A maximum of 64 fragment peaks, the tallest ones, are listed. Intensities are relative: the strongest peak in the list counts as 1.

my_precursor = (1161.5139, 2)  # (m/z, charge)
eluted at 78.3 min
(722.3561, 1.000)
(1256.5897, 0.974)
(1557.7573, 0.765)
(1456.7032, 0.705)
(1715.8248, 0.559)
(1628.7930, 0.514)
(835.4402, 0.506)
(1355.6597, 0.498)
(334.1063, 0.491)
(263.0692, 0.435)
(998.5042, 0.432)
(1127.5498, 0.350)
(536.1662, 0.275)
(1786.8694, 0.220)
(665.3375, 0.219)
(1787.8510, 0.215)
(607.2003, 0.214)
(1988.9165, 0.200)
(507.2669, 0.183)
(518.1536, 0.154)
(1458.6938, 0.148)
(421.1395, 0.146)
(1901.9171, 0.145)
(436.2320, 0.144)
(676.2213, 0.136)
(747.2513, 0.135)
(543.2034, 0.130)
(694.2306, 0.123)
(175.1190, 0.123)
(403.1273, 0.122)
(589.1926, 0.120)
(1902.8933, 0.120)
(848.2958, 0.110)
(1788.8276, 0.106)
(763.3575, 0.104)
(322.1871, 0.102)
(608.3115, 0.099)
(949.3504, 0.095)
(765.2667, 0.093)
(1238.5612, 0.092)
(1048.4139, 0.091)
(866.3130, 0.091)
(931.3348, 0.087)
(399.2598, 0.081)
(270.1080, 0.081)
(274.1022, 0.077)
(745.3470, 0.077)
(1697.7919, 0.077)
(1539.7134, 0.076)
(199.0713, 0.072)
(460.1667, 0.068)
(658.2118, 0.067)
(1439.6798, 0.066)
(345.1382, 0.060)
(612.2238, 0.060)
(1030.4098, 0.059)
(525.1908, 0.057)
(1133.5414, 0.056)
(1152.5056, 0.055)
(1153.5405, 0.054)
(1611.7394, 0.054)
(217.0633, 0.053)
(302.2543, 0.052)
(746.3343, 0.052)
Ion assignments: 175.1190 -> y1 +R; 322.1871 -> y2 +F; 436.2320 -> y3 +N; 507.2669 -> y4 +A; 608.3115 -> y5 +T; 665.3375 -> y6 +G; 722.3561 -> y7 +G; 835.4402 -> y8 +L; 998.5042 -> y9 +Y; 1127.5498 -> y10 +E; 1256.5897 -> y11 +E; 1355.6597 -> y12 +V; 1456.7032 -> y13 +T; 1557.7573 -> y14 +T; 1628.7930 -> y15 +A; 1715.8248 -> y16 +S; 1786.8694 -> y17 +A; 1988.9165 -> y19 +SD; 263.0692 -> b2 +M[+15.9949]D; 334.1063 -> b3 +A; 421.1395 -> b4 +S; 536.1662 -> b5 +D; 607.2003 -> b6 +A; 694.2306 -> b7 +S; 765.2667 -> b8 +A; 866.3130 -> b9 +T; 1439.6798 -> y13-NH3; 199.0713 -> b2-CH4SO; 270.1080 -> b3-CH4SO; 403.1273 -> b4-H2O; 518.1536 -> b5-H2O; 543.2034 -> b6-CH4SO; 589.1926 -> b6-H2O; 676.2213 -> b7-H2O; 949.3504 -> b10-H2O; 1048.4139 -> b11-H2O; 1152.5056 -> precursor-H2O²⁺; 274.1022 -> int. DAS; 345.1382 -> int. ASDA
First choice: M[+15.9949]DASDASATTVEEYLGGTANFR
Confidence in the match: 99%
Backbone bonds with an ion: 20 of 21
Species: Ectocarpus siliculosus
Neutral mass: 2321.013 Da
Residues whose order the peaks leave open: M1-D2

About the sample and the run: The biological source of the sample is Ectocarpus siliculosus. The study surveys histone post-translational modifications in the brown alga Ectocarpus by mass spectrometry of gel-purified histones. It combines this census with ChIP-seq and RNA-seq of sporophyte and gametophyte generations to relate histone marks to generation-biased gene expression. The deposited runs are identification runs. Sample details: strain: Ec32; material: histones from isolated nuclei; extract: acid-extracted histones, SDS-PAGE gel band, protease digest. Digested with trypsin. MS instrument: Q Exactive HF-X | fragmentation: HCD.